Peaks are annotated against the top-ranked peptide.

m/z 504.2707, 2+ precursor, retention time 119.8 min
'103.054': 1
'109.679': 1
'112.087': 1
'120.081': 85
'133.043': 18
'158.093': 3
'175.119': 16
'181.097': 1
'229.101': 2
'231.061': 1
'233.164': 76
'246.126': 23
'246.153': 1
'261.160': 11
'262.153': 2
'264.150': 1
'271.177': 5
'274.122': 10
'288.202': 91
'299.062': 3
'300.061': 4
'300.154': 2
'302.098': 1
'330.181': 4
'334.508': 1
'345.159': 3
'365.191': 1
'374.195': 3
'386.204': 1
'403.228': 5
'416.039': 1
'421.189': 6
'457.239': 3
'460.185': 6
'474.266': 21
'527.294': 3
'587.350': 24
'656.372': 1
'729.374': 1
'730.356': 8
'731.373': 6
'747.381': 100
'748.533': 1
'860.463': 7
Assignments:
175.119 → y1 +R
288.202 → y2 +L
403.228 → y3 +D
474.266 → y4 +A
587.350 → y5 +I
747.381 → y6 +C(+57.02)
374.195 → y6^2
860.463 → y7 +I
261.160 → b2 +FI
421.189 → b3 +C(+57.02)
158.093 → y1-17
271.177 → y2-17
386.204 → y3-17
457.239 → y4-17
729.374 → y6-18
730.356 → y6-17
365.191 → y6-18^2
233.164 → a2
246.126 → IC(+57.02)-28 internal
274.122 → IC(+57.02) internal
300.154 → IAD internal
345.159 → C(+57.02)IA internal
460.185 → C(+57.02)IAD internal
112.087 → R-17 immonium
120.081 → F immonium
133.043 → C(cam) immonium
Plausible peptides:
- FIC(+57.02)IADLR (prob. 99%)
Formula: C45H74N12O12S; Calculated mass: 1006.5270 Da; Explained intensity: 93%; Bonds covered: 7 of 7; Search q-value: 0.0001; Residues whose order the peaks leave open: none

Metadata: The protein sample was treated with trypsin for digestion. Instrument: Q Exactive.